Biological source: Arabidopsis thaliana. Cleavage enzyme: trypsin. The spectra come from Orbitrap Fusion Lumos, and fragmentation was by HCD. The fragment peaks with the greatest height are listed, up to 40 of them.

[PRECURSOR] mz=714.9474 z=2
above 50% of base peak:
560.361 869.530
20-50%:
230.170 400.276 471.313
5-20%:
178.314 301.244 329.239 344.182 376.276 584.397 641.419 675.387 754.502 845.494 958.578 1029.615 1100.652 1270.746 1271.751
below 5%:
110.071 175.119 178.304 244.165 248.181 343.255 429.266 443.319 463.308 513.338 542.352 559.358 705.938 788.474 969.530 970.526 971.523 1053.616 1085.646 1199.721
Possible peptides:
#1 (tmt)-VAAIGLDPSK(tmt), 99%
Modified residues: a TMT 6/10/11-plex tag on the N-terminus and a TMT 6/10/11-plex tag on K10
Chemical formula: C59[13C]8H115N13[15N]2O18
Monoisotopic mass: 1427.8754 Da
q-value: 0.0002
Neutral mass: 1427.880 Da
Annotation: 230.170 cleaved tag; 301.244 a1; 329.239 b1; 376.276 y1; 400.276 b2; 443.319 a3; 463.308 y2; 471.313 b3; 542.352 y3-H2O; 560.361 y3; 584.397 b4; 641.419 b5; 675.387 y4; 705.938 prec-H2O 2+; 754.502 b6; 788.474 y5; 845.494 y6; 869.530 b7; 958.578 y7; 1029.615 y8; 1053.616 b9; 1100.652 y9